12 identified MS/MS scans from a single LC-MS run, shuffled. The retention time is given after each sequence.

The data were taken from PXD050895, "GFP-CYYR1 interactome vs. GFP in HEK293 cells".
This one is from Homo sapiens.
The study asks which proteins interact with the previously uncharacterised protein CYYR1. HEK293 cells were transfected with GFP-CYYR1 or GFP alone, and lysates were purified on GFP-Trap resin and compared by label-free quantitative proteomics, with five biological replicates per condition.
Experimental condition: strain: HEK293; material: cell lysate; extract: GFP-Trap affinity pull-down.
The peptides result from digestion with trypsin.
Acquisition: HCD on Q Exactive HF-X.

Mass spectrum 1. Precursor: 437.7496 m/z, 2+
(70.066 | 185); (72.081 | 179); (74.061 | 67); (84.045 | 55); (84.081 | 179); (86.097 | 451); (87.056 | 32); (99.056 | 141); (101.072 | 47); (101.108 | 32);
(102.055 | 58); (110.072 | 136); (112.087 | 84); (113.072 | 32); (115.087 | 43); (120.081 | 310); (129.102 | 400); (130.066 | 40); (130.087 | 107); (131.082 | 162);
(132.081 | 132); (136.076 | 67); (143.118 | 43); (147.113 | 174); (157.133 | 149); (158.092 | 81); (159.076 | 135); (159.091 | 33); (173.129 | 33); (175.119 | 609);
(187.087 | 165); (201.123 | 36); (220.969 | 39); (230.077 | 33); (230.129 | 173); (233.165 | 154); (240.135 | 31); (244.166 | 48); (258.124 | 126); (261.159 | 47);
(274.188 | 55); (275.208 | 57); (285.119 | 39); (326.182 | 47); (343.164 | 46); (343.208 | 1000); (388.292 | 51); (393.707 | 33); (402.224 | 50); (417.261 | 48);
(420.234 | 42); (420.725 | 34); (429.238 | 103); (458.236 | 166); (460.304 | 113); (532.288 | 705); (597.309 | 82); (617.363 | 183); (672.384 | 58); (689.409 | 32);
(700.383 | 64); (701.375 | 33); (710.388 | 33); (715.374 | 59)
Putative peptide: FLRDPAR [85%]
Peak annotations:
mz,ion
175.119,y1
343.208,y3
458.236,y4
261.159,b2
417.261,b3
532.288,b4
700.383,b6
158.092,y1-NH3
326.182,y3-NH3
597.309,y5-NH3
710.388,y6-NH3
233.165,a2
672.384,a6
429.238,prec-NH3²⁺
70.066,immonium P
86.097,immonium L/I
112.087,immonium R-NH3
120.081,immonium F
tR = 22.7 min

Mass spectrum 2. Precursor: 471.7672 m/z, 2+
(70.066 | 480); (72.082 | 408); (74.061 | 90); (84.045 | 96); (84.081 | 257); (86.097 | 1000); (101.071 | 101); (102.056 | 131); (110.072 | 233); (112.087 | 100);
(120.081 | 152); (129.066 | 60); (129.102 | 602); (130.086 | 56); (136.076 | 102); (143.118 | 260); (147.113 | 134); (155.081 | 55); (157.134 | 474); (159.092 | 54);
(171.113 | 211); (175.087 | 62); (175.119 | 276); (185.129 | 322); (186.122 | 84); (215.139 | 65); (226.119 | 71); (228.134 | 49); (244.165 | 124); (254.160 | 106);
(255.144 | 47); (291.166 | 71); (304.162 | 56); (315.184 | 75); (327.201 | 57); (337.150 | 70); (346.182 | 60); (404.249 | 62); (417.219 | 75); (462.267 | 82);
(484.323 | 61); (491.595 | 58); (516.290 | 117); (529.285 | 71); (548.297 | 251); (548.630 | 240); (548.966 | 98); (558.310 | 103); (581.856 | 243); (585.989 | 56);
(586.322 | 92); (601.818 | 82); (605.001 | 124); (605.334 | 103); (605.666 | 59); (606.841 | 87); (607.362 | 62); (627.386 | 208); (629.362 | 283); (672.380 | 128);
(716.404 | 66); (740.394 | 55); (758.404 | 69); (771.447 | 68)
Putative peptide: ALEPQLSGK [99%]
Peak annotations:
mz,ion
147.113,y1
291.166,y3
404.249,y4
629.362,y6
315.184,y6²⁺
758.404,y7
185.129,b2
129.102,y1-H2O
130.086,y1-NH3
186.122,y2-H2O
740.394,y7-H2O
157.134,a2
70.066,immonium P
84.045,immonium E-H2O
84.081,immonium K-NH3
86.097,immonium L/I
101.071,immonium Q
102.056,immonium E
tR = 32.4 min

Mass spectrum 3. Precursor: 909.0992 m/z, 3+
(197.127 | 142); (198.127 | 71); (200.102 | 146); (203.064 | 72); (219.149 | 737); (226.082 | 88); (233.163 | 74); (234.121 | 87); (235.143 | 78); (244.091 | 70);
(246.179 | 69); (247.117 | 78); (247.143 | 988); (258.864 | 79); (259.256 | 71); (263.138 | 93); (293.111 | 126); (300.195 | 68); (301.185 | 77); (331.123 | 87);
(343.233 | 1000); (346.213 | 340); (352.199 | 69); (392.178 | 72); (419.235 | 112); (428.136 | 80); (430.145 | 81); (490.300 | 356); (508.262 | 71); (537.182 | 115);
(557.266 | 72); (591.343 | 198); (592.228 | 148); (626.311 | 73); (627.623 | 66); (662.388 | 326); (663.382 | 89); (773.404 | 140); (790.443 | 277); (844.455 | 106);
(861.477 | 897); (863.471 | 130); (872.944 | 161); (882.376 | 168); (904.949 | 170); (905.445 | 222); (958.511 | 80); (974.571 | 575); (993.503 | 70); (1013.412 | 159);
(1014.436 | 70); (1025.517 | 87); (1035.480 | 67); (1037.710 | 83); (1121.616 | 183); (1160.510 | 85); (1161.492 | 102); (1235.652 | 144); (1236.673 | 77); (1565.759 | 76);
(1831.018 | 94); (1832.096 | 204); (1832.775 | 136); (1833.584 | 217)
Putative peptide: FVVYEEDMFSDQNFLAQATFPVK [99%]
Peak annotations:
mz,ion
246.179,y2
343.233,y3
490.300,y4
591.343,y5
662.388,y6
790.443,y7
861.477,y8
974.571,y9
1121.616,y10
247.143,b2
346.213,b3
882.376,b7
1013.412,b8
1160.510,b9
773.404,y7-NH3
844.455,y8-NH3
1035.480,y18-H2O²⁺
219.149,a2
197.127,int(PV)
200.102,int(AQ)
203.064,int(SD)
235.143,int(VY-CO)
244.091,int(DQ)
263.138,int(VY)
293.111,int(YE)
331.123,int(SDQ)
392.178,int(VYE)
537.182,int(YEED)
tR = 100.7 min

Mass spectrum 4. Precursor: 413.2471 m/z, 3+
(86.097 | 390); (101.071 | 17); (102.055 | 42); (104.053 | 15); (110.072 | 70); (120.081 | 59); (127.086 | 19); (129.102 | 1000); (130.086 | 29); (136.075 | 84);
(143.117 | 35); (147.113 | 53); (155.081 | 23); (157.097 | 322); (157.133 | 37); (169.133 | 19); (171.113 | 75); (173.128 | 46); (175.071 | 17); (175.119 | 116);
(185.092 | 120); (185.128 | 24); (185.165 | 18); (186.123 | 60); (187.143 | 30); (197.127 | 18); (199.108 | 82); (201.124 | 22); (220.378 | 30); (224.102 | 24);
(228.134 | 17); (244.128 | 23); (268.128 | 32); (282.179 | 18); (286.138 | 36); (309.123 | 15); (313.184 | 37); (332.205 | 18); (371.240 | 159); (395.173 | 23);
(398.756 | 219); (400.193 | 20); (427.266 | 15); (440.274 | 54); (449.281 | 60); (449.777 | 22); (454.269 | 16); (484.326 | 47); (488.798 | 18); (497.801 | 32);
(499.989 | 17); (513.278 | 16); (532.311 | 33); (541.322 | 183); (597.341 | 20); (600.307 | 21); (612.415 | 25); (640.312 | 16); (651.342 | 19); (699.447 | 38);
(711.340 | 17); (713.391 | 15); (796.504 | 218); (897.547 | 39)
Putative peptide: GVSPTPSKIPVR [99%]
Peak annotations:
mz,ion
175.119,y1
371.240,y3
186.123,y3²⁺
484.326,y4
612.415,y5
699.447,y6
796.504,y7
398.756,y7²⁺
897.547,y8
449.281,y8²⁺
497.801,y9²⁺
332.205,y9³⁺
541.322,y10²⁺
157.097,b2
244.128,b3
532.311,b11²⁺
440.274,y8-H2O²⁺
488.798,y9-H2O²⁺
129.102,a2
169.133,int(PV-CO)
171.113,int(PT-CO)
185.092,int(SP)
197.127,int(PV)
199.108,int(PT)
268.128,int(SPT-H2O)
286.138,int(SPT)
313.184,int(PSK)
86.097,immonium L/I
tR = 30.5 min

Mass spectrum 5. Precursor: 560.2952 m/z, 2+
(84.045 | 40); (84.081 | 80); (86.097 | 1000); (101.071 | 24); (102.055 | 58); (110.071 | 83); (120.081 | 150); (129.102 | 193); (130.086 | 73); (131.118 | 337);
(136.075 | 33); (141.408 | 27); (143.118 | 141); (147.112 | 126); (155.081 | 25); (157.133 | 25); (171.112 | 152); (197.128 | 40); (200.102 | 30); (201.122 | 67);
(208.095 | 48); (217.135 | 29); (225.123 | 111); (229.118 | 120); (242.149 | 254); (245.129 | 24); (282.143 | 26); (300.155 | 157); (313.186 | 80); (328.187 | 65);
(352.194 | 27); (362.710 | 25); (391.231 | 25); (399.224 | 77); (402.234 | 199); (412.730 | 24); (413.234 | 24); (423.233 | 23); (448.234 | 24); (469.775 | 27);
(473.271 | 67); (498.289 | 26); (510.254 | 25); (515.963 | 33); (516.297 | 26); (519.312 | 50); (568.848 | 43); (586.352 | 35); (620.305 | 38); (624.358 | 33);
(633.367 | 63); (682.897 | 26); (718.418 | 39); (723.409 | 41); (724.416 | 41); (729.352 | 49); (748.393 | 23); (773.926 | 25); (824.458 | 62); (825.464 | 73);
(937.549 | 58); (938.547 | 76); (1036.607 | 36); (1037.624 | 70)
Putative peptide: (-17.03)-QLFKDNPFK [99%]
Peak annotations:
mz,ion
147.112,y1
391.231,y3
620.305,y5
748.393,y6
448.234,y7²⁺
225.123,b2
729.352,b6
129.102,y1-H2O
130.086,y1-NH3
208.095,b2-NH3
84.045,a1
197.128,a2
84.081,immonium K-NH3
86.097,immonium L/I
101.071,immonium Q
120.081,immonium F
Probably mixed in: LQAVEVVITHLAPGTK, charge 3, m/z 559.33; its peaks: b2 242.149, b3 313.186, y4 402.234, y5 473.271, y6 586.352, y7 723.409, y8 824.458, y10 1036.607
tR = 67.4 min

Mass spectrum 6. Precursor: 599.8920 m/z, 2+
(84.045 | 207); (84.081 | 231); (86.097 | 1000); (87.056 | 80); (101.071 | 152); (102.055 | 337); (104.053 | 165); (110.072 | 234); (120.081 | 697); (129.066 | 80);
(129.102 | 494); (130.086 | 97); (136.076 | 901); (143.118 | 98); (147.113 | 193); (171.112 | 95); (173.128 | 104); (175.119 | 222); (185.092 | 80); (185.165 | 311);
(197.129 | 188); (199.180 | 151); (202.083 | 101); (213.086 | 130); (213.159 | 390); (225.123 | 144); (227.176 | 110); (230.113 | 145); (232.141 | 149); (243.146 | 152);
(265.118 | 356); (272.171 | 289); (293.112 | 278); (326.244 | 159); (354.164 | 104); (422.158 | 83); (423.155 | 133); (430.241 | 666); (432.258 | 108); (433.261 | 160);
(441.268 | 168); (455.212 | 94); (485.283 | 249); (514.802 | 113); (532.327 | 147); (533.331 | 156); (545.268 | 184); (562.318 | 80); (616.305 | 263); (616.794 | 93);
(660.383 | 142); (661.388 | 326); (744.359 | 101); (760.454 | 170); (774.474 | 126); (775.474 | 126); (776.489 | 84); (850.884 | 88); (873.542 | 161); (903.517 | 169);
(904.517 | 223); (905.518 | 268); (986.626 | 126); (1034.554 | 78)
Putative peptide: VLILVVSAEKK [99%]
Peak annotations:
mz,ion
147.113,y1
562.318,y5
661.388,y6
760.454,y7
873.542,y8
986.626,y9
213.159,b2
326.244,b3
129.102,y1-H2O
130.086,y1-NH3
185.165,a2
84.045,immonium E-H2O
84.081,immonium K-NH3
86.097,immonium L/I
102.055,immonium E
tR = 47.5 min

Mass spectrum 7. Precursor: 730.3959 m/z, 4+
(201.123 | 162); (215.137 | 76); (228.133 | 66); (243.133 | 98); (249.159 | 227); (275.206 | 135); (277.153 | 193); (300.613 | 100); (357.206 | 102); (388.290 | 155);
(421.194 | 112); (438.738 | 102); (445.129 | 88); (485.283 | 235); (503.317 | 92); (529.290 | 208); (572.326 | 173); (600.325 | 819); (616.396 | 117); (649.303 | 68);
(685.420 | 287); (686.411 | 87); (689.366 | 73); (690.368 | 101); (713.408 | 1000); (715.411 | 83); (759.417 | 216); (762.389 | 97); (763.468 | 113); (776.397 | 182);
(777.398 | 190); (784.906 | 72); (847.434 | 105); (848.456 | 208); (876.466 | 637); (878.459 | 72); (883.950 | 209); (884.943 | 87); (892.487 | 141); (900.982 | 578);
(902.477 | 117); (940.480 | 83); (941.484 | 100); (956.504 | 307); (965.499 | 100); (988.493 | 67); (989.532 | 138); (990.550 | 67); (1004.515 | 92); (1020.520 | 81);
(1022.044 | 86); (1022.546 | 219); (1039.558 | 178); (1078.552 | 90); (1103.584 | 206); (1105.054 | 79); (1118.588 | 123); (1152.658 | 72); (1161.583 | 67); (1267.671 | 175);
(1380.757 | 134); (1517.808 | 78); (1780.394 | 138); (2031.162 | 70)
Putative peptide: RPGAFAIYLEPWHLDIFEFLDLKK [99%]
Peak annotations:
mz,ion
275.206,y2
388.290,y3
503.317,y4
616.396,y5
763.468,y6
1039.558,y8
1152.658,y9
1267.671,y10
1380.757,y11
1517.808,y12
759.417,y12²⁺
900.982,y14²⁺
965.499,y15²⁺
1022.044,y16²⁺
1103.584,y17²⁺
529.290,b5
600.325,b6
713.408,b7
357.206,b7²⁺
876.466,b8
438.738,b8²⁺
989.532,b9
1118.588,b10
883.950,b15²⁺
940.480,b16²⁺
1078.552,b18²⁺
1022.546,y8-NH3
956.504,y15-H2O²⁺
572.326,a6
215.137,int(LE-CO)
243.133,int(LE)
249.159,int(IY-CO)
277.153,int(IY)
421.194,int(PWH)
649.303,int(PWHLD)
762.389,int(PWHLDI)
tR = 101.2 min

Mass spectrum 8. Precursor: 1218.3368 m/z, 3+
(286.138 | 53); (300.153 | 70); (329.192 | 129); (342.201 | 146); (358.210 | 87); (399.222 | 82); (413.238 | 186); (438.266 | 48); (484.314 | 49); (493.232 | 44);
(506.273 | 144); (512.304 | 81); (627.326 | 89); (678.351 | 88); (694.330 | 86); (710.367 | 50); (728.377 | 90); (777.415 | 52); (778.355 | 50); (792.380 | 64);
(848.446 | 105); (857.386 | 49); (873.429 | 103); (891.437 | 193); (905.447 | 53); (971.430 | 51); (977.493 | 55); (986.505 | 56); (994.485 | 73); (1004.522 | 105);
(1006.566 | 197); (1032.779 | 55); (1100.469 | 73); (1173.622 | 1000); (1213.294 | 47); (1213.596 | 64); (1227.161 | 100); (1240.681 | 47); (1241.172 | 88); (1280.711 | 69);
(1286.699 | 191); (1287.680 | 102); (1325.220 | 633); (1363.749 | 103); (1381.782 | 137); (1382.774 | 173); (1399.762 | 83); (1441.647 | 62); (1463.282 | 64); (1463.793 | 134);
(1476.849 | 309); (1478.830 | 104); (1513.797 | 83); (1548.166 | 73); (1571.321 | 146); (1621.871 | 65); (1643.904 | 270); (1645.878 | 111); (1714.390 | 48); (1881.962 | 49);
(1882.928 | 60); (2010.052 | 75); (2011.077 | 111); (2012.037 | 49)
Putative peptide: LLDAVDTYIPVPARDLEKPFLLPVEAVYSVPGR [99%]
Peak annotations:
mz,ion
329.192,y3
678.351,y6
777.415,y7
848.446,y8
977.493,y9
1173.622,y11
1286.699,y12
1399.762,y13
1643.904,y15
1227.161,y22²⁺
1325.220,y24²⁺
1381.782,y25²⁺
1463.282,y26²⁺
1513.797,y27²⁺
1571.321,y28²⁺
342.201,b3
413.238,b4
512.304,b5
627.326,b6
728.377,b7
891.437,b8
1004.522,b9
1881.962,b17
2010.052,b18
1240.681,b22²⁺
1382.774,y13-NH3
710.367,b7-H2O
873.429,b8-H2O
986.505,b9-H2O
1621.871,b15-H2O
1280.711,b23-NH3²⁺
286.138,int(DAV)
300.153,int(LDA)
358.210,int(PFL)
399.222,int(LDAV)
1241.172,b22²⁺ iso1
1463.793,y26²⁺ iso1
tR = 100.7 min

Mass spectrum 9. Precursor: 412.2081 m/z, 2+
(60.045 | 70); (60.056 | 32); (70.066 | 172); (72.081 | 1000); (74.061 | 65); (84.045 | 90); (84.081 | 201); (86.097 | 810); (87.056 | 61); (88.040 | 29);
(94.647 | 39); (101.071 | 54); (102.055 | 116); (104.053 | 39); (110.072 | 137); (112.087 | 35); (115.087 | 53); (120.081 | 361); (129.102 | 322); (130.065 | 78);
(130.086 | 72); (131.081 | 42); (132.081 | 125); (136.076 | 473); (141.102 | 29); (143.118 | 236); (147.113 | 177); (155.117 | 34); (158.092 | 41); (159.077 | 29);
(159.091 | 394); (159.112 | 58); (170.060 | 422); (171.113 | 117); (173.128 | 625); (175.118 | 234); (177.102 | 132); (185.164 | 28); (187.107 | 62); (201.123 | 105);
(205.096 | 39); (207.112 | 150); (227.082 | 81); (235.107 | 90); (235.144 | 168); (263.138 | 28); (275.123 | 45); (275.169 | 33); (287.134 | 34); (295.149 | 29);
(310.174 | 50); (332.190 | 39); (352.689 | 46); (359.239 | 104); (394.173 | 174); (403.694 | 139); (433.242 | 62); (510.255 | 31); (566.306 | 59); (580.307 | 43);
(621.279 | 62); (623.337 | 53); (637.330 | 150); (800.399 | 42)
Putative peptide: WGFTGQK [99%]
Peak annotations:
mz,ion
147.113,y1
275.169,y2
332.190,y3
433.242,y4
580.307,y5
637.330,y6
129.102,y1-H2O
130.086,y1-NH3
403.694,prec-NH3²⁺
74.061,immonium T
84.045,immonium Q-NH3
84.081,immonium K-NH3
101.071,immonium Q
120.081,immonium F
159.091,immonium W
tR = 37.6 min

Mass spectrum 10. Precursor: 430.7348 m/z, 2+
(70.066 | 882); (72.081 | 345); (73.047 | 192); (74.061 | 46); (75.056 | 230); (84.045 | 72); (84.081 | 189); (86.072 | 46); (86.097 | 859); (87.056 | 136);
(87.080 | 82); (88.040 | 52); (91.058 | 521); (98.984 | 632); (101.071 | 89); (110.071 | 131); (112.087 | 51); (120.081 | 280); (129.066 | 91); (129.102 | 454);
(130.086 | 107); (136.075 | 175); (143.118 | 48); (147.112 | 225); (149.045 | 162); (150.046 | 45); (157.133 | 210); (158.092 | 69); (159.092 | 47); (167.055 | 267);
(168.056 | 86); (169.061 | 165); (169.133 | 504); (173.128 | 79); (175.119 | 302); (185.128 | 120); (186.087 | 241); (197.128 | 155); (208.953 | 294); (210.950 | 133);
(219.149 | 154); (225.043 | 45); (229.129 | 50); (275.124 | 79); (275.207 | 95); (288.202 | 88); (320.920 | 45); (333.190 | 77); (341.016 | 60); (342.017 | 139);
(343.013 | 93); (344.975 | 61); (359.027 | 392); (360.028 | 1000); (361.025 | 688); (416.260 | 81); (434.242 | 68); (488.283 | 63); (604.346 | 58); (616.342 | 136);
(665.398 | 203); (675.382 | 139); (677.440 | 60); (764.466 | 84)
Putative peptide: GQAGLTWK [99%]
Peak annotations:
mz,ion
147.112,y1
333.190,y2
434.242,y3
604.346,y5
675.382,y6
186.087,b2
129.102,y1-H2O
130.086,y1-NH3
169.061,b2-NH3
158.092,a2
229.129,a3
74.061,immonium T
84.045,immonium Q-NH3
84.081,immonium K-NH3
86.097,immonium L/I
101.071,immonium Q
159.092,immonium W
tR = 35.0 min

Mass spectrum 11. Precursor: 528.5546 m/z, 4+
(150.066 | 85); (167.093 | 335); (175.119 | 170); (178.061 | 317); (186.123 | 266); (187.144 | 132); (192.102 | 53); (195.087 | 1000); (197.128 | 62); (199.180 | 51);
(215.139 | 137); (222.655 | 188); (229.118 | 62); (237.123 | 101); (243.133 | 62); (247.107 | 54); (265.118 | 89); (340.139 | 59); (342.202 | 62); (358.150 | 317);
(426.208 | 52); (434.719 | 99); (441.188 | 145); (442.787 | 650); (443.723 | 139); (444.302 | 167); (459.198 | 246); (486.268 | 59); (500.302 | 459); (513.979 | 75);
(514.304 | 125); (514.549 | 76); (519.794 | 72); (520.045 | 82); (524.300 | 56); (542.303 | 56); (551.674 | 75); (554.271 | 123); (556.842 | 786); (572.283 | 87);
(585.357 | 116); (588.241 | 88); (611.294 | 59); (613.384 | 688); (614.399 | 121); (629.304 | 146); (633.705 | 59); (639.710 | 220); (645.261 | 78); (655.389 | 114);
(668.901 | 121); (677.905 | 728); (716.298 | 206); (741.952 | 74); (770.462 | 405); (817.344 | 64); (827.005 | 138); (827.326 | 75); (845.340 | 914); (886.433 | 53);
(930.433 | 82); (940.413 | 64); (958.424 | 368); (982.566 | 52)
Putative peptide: GHYTIGKEIIDLVLDRIR [99%]
Peak annotations:
mz,ion
175.119,y1
444.302,y3
222.655,y3²⁺
442.787,y7²⁺
500.302,y8²⁺
556.842,y9²⁺
613.384,y10²⁺
677.905,y11²⁺
741.952,y12²⁺
770.462,y13²⁺
513.979,y13³⁺
827.005,y14²⁺
551.674,y14³⁺
585.357,y15³⁺
639.710,y16³⁺
195.087,b2
358.150,b3
459.198,b4
572.283,b5
629.304,b6
886.433,b8
443.723,b8²⁺
542.303,y4-NH3
655.389,y5-NH3
982.566,y8-NH3
668.901,y11-H2O²⁺
340.139,b3-H2O
441.188,b4-H2O
554.271,b5-H2O
611.294,b6-H2O
434.719,b8-H2O²⁺
167.093,a2
524.300,prec-NH3⁴⁺
186.123,int(GK)
187.144,int(TI-CO)
197.128,int(TI-H2O)
215.139,int(TI)
229.118,int(ID)
237.123,int(YT-CO)
243.133,int(EI)
247.107,int(YT-H2O)
265.118,int(YT)
342.202,int(IID)
tR = 81.2 min

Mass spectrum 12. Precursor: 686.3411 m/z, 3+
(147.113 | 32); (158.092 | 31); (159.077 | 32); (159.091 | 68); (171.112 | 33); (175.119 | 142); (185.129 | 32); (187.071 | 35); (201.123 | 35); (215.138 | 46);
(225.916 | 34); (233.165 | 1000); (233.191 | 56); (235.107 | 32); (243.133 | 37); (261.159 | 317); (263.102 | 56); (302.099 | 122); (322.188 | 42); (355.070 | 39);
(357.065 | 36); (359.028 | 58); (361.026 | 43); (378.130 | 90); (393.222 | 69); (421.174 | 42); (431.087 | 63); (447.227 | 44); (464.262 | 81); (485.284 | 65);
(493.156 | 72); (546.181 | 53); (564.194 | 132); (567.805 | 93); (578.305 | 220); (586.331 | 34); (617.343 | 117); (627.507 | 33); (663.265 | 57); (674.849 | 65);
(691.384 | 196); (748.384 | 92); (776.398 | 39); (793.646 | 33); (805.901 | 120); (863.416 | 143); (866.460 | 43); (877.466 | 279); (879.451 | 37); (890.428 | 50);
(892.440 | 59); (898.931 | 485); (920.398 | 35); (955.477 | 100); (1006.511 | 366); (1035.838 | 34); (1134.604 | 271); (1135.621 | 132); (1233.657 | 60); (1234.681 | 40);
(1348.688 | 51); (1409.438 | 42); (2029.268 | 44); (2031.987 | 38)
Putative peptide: FLADDFDVKEWINAAFR [99%]
Peak annotations:
mz,ion
175.119,y1
322.188,y2
393.222,y3
464.262,y4
578.305,y5
691.384,y6
877.466,y7
1006.511,y8
1134.604,y9
567.805,y9²⁺
1233.657,y10
617.343,y10²⁺
1348.688,y11
674.849,y11²⁺
748.384,y12²⁺
805.901,y13²⁺
863.416,y14²⁺
898.931,y15²⁺
955.477,y16²⁺
261.159,b2
447.227,b4
158.092,y1-NH3
890.428,y15-NH3²⁺
233.165,a2
159.077,int(AD-CO)
185.129,int(LA)
187.071,int(AD)
235.107,int(DF-CO)
263.102,int(DF)
302.099,int(ADD)
378.130,int(DDF)
493.156,int(DDFD)
159.091,immonium W
tR = 99.9 min